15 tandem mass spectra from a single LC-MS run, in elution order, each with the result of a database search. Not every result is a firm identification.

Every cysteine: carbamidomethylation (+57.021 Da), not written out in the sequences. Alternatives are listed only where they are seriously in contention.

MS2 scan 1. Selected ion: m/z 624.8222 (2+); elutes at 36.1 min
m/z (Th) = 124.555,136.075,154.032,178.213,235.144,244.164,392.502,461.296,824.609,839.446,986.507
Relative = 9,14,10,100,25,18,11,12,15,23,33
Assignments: 244.16 is y2; 839.45 is y6; 986.51 is y7; 235.14 is a2; 136.08 is immonium Y
Candidate: VYFK(gg)DTHPK
Conf.: high, 90%

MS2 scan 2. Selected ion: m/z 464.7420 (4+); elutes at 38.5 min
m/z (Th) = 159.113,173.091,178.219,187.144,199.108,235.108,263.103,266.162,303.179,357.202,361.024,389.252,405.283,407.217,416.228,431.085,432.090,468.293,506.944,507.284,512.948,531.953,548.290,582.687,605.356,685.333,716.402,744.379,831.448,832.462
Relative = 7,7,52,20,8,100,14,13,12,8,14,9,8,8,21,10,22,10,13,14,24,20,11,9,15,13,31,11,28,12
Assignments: 468.29 is y4; 605.36 is y5; 303.18 is y5^2; 831.45 is y7; 416.23 is y7^2; 531.95 is y12^3; 263.10 is b2; 266.16 is y2-18; 235.11 is a2
Candidate: DFTKQK(gg)YPEHAIHK
Conf.: low, 45%
Could also be: DFTK(gg)QKYPEHAIHK [low, 40%]
The peaks do not settle the modification site.

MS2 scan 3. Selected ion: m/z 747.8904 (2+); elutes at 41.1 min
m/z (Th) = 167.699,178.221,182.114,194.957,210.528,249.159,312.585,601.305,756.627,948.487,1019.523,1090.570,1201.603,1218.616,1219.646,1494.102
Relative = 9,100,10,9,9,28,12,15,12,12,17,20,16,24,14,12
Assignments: 948.49 is y7; 1019.52 is y8; 1090.57 is y9; 1218.62 is y10; 1201.60 is y10-17; 601.31 is y10-17^2; 249.16 is a2
Candidate: YIQAACK(gg)TGQIK
Conf.: moderate, 70%
Could also be: YIQAACKTGQIK(gg) [very low, 15%]
The peaks do not settle the modification site.

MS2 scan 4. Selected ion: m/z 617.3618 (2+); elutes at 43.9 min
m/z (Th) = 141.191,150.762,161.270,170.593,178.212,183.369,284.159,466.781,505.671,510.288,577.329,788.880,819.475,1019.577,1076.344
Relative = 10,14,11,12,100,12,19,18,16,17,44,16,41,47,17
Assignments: 577.33 is y5; 819.48 is y6; 466.78 is y7^2; 1019.58 is y8; 510.29 is y8^2; 284.16 is b3-18
Candidate: LTSIK(gg)STTLR
Conf.: high, 90%

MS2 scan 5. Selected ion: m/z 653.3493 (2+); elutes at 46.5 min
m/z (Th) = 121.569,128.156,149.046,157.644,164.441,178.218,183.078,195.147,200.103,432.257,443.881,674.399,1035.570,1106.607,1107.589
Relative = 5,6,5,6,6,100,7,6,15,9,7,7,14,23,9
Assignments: 432.26 is y4; 674.40 is y5; 1035.57 is y8; 1106.61 is y9; 200.10 is b2; 183.08 is b2-17
Candidate: AQADFVK(gg)SAVR
Conf.: high, 90%

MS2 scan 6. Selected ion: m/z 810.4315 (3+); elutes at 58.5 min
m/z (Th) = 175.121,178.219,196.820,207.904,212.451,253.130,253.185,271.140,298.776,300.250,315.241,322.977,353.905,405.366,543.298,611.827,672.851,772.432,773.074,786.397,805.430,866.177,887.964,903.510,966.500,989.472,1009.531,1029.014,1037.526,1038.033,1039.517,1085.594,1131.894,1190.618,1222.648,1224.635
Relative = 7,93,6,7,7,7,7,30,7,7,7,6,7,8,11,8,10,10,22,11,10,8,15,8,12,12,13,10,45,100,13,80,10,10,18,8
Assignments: 175.12 is y1; 1085.59 is y10; 543.30 is y10^2; 1222.65 is y11; 611.83 is y11^2; 786.40 is y14^2; 1037.53 is y20^2; 672.85 is b12^2; 1029.01 is y20-17^2; 1190.62 is b11-17; 1038.03 is y20^2+i
Candidate: LK(gg)GSGVTTYSVHPGTVQSELVR
Conf.: low, 60%

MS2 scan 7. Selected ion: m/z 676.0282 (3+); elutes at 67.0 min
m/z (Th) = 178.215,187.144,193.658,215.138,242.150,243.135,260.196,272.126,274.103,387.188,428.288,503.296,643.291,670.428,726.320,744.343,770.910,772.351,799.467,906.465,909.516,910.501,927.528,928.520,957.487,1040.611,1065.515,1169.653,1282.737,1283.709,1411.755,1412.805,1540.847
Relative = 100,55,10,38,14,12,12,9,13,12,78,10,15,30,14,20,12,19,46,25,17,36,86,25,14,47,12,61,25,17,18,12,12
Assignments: 260.20 is y2; 428.29 is y4; 670.43 is y5; 799.47 is y6; 927.53 is y7; 1040.61 is y8; 1169.65 is y9; 1282.74 is y10; 770.91 is y12^2; 906.47 is y15^2; 215.14 is b2; 387.19 is b4; 744.34 is b7; 909.52 is y7-18; 910.50 is y7-17; 726.32 is b7-18; 187.14 is a2; 242.15 is int(IQ); 243.14 is int(EL); 272.13 is int(GDV); 274.10 is int(TGD)
Candidate: LTGDVEELEIQEK(gg)PALK
Conf.: very high, 99%

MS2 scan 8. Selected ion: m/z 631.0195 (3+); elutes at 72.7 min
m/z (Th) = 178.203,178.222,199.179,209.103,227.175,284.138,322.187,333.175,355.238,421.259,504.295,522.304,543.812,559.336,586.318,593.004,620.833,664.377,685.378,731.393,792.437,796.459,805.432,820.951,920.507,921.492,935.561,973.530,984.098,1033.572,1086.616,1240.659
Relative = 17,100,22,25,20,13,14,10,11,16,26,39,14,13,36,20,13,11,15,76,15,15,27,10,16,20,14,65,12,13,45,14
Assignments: 333.18 is y3; 731.39 is y7; 973.53 is y8; 1086.62 is y9; 543.81 is y9^2; 685.38 is y11^2; 209.10 is b2; 322.19 is b3; 421.26 is b4; 522.30 is b5; 805.43 is b7; 504.30 is b5-18; 199.18 is int(IL-28); 227.18 is int(IL); 284.14 is int(PW)
Candidate: HALVTPWLK(gg)GDILGEK
Conf.: very high, 99%

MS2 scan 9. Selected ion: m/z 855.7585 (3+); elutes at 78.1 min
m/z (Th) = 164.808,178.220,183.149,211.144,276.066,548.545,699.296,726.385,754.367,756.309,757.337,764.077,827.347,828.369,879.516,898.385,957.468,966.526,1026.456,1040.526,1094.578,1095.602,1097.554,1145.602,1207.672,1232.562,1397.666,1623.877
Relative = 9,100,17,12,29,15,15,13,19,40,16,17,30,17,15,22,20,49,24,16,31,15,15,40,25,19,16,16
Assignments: 966.53 is y9; 1094.58 is y10; 1207.67 is y11; 1623.88 is y14; 1040.53 is y19^2; 1145.60 is y21^2; 764.08 is y21^3; 276.07 is b2
Candidate: DCPLNAEAASSK(gg)LQSSNIFTVAK
Conf.: high, 90%

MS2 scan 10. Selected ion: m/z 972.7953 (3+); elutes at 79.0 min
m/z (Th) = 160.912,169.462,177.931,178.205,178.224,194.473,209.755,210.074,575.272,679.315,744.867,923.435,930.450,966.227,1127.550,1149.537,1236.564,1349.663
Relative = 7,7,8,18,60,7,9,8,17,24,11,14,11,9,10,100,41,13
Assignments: 679.32 is y6; 923.44 is y8; 1149.54 is y10; 575.27 is y10^2; 1236.56 is y11; 1349.66 is y12
Candidate: GSAFSTSISK(gg)QETELSPEMISSGSWR
Conf.: low, 60%

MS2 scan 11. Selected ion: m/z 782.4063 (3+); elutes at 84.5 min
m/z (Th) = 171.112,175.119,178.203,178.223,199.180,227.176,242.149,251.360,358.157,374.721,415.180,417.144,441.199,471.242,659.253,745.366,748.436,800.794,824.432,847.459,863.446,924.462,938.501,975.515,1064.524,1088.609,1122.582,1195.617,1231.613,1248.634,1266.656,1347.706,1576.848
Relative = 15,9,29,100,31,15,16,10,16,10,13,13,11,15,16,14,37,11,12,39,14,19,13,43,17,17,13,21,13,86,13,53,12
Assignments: 175.12 is y1; 847.46 is y6; 975.52 is y7; 1088.61 is y8; 1248.63 is y9; 1347.71 is y10; 227.18 is b2; 471.24 is b4; 1231.61 is y9-17; 199.18 is a2; 242.15 is int(LQ); 358.16 is int(LDE); 415.18 is int(LDAD)
Candidate: ILDELDADIVCLQETK(gg)VTR
Conf.: high, 90%

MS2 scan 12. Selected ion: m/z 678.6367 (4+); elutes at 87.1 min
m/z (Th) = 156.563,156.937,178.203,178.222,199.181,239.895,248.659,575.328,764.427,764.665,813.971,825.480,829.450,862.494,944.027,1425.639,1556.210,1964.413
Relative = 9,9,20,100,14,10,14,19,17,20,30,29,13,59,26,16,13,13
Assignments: 764.43 is y14^2; 813.97 is y15^2; 862.49 is y16^2; 575.33 is y16^3; 944.03 is y17^2; 825.48 is b6; 199.18 is a2
Candidate: LIK(gg)NIEYPVDLEISKELLSPGVK
Conf.: low, 60%

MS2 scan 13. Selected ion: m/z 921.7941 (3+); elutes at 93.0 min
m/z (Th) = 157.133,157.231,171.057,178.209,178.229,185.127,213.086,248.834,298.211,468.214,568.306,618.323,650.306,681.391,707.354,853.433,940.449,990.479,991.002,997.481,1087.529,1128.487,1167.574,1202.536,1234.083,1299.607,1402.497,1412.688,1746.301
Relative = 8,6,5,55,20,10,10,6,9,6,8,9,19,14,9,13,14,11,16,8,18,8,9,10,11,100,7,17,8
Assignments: 853.43 is y6; 940.45 is y7; 1087.53 is y8; 1202.54 is y9; 1299.61 is y10; 650.31 is y10^2; 1412.69 is y11; 990.48 is y15^2; 185.13 is b2; 298.21 is b3; 157.13 is a2; 213.09 is int(DP); 568.31 is int(PDLK(gg)); 681.39 is int(PDLK(gg)L)
Candidate: ALIGQEGDPDLK(gg)LPDFSYCILER
Conf.: high, 90%

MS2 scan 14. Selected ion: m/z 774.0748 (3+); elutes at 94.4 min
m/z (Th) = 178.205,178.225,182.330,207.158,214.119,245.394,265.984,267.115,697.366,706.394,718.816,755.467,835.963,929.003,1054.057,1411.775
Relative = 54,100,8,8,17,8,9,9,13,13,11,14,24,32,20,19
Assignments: 835.96 is y13^2; 929.00 is y14^2; 1054.06 is y16^2; 214.12 is b2; 697.37 is y11-17^2
Candidate: VNSYWFITADHLIEK(gg)LRT
Conf.: low, 60%

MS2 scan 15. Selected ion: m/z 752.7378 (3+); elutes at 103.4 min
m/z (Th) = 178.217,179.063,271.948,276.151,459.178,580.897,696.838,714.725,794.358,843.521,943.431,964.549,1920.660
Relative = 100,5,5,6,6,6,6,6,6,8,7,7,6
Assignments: 276.15 is y2; 843.52 is y6; 459.18 is b4; 943.43 is b8
Candidate: (ac)-ASEELQKDLEEVK(gg)VLLEK
Conf.: low, 55%

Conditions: Sample: Homo sapiens. Sample conditions: strain: HEK293T; material: cells; genotype: mysterin RING finger mutant (H4014N) overexpression; extract: K-ε-GG ubiquitin remnant peptide enrichment. The proteins were cleaved with trypsin. Instrument: Orbitrap Fusion Lumos (fragmentation by HCD).